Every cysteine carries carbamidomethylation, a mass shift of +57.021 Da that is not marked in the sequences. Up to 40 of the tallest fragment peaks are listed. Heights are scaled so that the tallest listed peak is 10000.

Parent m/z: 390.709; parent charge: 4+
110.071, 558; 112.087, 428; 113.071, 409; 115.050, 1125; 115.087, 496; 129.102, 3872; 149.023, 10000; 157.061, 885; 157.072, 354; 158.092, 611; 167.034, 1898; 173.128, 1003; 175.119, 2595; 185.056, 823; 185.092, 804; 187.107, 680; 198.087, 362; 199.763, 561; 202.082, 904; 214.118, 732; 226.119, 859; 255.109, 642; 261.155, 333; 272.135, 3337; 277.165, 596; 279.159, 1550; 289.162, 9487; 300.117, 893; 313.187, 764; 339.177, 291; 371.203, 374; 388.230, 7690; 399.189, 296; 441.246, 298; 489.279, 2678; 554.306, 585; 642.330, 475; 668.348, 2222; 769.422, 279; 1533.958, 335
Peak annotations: y1 175.119, y2 289.162, y3 388.230, y4 489.279, b2 202.082, y1-17 158.092, y2-17 272.135, y3-17 371.203, b2-17 185.056, b4-17 441.246, internal GG 115.050, internal PS 185.092, internal VN 214.118, internal PSD 300.117, internal KPS 313.187, internal PSDV 399.189, Imm-R-17 112.087
Best match: SNKKPSDVGGTTVNR, probability 0.90
Modifications: none; Bonds covered: 5 of 14; Precursor neutral mass: 1558.807 Da; Residues the ladder does not order: S1-N2, K3-T11

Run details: Sample origin: Schistosoma mansoni. The sample: material: esophageal fragment; time: adult, 45 days after mouse infection. Enzyme used for proteolysis: trypsin.